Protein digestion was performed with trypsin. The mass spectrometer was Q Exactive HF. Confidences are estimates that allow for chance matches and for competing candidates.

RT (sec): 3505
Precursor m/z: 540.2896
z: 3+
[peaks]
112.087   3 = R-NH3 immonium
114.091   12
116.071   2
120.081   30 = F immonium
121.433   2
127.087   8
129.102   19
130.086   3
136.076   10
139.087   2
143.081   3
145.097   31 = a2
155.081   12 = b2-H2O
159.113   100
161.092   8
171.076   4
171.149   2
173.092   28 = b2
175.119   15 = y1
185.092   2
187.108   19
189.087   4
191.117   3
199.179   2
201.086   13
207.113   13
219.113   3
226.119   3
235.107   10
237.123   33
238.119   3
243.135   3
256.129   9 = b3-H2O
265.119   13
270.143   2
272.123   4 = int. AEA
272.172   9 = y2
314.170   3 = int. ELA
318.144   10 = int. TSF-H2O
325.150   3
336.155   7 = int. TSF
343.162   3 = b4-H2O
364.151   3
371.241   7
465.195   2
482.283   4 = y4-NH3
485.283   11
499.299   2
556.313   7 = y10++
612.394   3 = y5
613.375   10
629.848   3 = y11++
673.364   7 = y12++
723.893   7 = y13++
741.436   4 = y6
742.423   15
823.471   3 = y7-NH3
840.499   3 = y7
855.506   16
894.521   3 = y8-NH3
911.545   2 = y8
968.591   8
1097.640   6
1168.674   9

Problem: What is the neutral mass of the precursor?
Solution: The m/z less the proton mass (1.00728), all multiplied by 3, is 1617.847 Da.

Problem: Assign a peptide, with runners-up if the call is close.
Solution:
1. ATTSFAEAVELARPR - 99%
Likely co-fragmented peptide: SVTYAELLEKNPVR, charge 3, m/z 540.30; its peaks: b2 187.108, y3 371.241, y4 485.283, y5 613.375, y6 742.423, y7 855.506, y8 968.591, y10 1168.674